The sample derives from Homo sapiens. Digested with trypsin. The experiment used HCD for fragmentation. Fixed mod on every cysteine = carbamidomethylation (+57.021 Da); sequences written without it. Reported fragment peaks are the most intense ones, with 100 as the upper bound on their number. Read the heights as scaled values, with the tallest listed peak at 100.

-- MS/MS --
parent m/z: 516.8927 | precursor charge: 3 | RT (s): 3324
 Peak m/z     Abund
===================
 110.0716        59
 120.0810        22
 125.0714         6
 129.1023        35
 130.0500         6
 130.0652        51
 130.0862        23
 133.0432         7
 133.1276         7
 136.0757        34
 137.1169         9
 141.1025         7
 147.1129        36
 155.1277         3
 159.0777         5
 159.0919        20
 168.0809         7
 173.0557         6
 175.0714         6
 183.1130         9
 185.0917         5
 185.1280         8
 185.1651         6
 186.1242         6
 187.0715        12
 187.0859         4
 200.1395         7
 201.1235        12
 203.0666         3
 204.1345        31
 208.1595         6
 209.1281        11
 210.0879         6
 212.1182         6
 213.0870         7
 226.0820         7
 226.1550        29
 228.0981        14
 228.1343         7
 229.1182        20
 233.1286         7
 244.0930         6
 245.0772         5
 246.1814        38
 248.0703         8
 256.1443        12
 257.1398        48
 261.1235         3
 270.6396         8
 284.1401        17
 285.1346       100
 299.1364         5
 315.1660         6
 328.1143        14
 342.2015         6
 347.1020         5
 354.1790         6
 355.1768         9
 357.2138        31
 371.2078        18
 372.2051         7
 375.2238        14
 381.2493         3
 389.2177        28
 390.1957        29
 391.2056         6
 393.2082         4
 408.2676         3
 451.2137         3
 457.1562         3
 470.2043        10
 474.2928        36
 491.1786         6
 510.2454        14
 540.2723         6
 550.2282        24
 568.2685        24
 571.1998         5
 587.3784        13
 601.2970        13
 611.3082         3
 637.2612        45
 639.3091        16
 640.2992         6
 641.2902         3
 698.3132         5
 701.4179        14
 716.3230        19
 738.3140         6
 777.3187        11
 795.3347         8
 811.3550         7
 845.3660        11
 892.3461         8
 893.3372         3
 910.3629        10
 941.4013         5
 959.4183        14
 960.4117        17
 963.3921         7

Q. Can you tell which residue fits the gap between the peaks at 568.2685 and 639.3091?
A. The gap amounts to 71.0406; the matching residue is alanine (A) at residue mass 71.0371.

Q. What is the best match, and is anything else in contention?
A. HFPWADGTSCGEGK
Probability: 0.99

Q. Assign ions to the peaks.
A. [(110.0716, "imm(H)"), (120.0810, "imm(F)"), (129.1023, "y1-H2O"), (130.0862, "y1-NH3"), (133.0432, "imm(C(cam))"), (147.1129, "y1"), (159.0919, "imm(W)"), (186.1242, "y2-H2O"), (187.0859, "y4-NH3^2"), (204.1345, "y2"), (244.0930, "ADG internal"), (257.1398, "a2"), (285.1346, "b2"), (315.1660, "y3-H2O"), (347.1020, "CGE internal"), (355.1768, "PWA internal"), (390.1957, "y4"), (470.2043, "PWAD internal"), (540.2723, "a4"), (550.2282, "y5"), (568.2685, "b4"), (611.3082, "a5"), (637.2612, "y6"), (639.3091, "b5"), (738.3140, "y7"), (777.3187, "y8-H2O"), (795.3347, "y8"), (811.3550, "b7"), (892.3461, "y9-H2O"), (893.3372, "y9-NH3"), (910.3629, "y9"), (963.3921, "y10-H2O")]

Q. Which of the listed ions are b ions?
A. b2, b4, b5 and b7.